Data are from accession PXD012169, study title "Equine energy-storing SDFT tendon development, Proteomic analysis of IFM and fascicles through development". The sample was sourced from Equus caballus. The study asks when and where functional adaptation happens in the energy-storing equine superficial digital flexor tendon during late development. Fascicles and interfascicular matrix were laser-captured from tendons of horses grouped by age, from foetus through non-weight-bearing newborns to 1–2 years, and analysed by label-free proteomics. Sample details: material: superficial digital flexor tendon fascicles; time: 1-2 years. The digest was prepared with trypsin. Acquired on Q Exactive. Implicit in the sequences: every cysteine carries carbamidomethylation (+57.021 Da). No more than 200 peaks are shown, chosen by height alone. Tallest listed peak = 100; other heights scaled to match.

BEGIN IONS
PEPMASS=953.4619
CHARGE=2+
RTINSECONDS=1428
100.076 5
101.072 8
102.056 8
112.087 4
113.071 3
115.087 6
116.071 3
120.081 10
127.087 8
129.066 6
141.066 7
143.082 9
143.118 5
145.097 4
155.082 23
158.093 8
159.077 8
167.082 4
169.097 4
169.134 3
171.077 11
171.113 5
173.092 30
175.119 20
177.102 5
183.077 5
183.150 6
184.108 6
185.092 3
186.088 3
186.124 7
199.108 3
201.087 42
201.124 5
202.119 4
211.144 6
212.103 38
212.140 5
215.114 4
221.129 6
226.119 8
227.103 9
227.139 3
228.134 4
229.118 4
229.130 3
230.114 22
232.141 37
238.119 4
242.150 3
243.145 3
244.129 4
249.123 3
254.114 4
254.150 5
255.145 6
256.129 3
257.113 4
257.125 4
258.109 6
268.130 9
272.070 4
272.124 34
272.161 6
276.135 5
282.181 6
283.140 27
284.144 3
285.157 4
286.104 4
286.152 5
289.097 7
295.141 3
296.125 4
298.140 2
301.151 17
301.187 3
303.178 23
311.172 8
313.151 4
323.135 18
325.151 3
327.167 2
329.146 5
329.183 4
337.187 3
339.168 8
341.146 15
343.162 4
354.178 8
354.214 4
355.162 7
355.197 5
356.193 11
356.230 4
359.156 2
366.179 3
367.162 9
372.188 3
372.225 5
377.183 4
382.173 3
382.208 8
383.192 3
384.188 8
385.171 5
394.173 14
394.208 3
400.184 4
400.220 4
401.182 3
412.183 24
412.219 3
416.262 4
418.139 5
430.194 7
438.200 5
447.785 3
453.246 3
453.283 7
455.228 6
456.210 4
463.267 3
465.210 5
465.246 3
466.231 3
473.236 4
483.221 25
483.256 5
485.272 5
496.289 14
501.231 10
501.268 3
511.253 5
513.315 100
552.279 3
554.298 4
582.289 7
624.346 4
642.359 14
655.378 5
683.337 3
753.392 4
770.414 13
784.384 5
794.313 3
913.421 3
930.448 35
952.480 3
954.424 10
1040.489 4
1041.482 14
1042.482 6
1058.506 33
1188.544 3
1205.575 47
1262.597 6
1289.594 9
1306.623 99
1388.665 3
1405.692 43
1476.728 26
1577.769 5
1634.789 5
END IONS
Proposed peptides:
- AEAGTAVTFQCQEPLAGR	0.99
Mods: only the fixed ones; Molecular formula: C80H128N24O28S; Calculated mass: 1904.9051 Da; Precursor mass error: +2.2 ppm; Intensity explained: 67%; Backbone bonds with an ion: 16 of 17; Species: Equus caballus; Precursor neutral mass: 1904.909 Da; Order not shown by the fragments: A1-E2
Assigned peaks:
175.12: y1
232.14: y2
303.18: y3
416.26: y4
513.32: y5
642.36: y6
770.41: y7
930.45: y8
1058.51: y9
1205.58: y10
1306.62: y11
1405.69: y12
1476.73: y13
1577.77: y14
1634.79: y15
201.09: b2
272.12: b3
329.15: b4
430.19: b5
501.23: b6
158.09: y1-NH3
215.11: y2-NH3
286.15: y3-NH3
496.29: y5-NH3
624.35: y6-H2O
753.39: y7-NH3
913.42: y8-NH3
1040.49: y9-H2O
1041.48: y9-NH3
1188.54: y10-NH3
1289.59: y11-NH3
1388.67: y12-NH3
183.08: b2-H2O
254.11: b3-H2O
412.18: b5-H2O
483.22: b6-H2O
582.29: b7-H2O
683.34: b8-H2O
173.09: a2
244.13: a3
301.15: a4
473.24: a6
129.07: int(AG)
141.07: int(GT-H2O)
143.12: int(AV-CO)
159.08: int(GT)
171.11: int(AV)
183.15: int(PL-CO)
199.11: int(EP-CO)
201.12: int(VT)
211.14: int(PL)
212.10: int(AGT-H2O)
221.13: int(TF-CO)
227.10: int(EP)
230.11: int(AGT)
242.15: int(LAG)
249.12: int(TF)
254.15: int(TAV-H2O)
258.11: int(QE)
272.16: int(TAV)
276.14: int(FQ)
282.18: int(PLA)
289.10: int(QC)
329.18: int(GTAV)
355.16: int(QEP)
359.16: int(EAGT)
377.18: int(TFQ)
418.14: int(CQE)
101.07: immonium Q
102.06: immonium E
112.09: immonium R-NH3
120.08: immonium F
1042.48: y9-NH3 M+1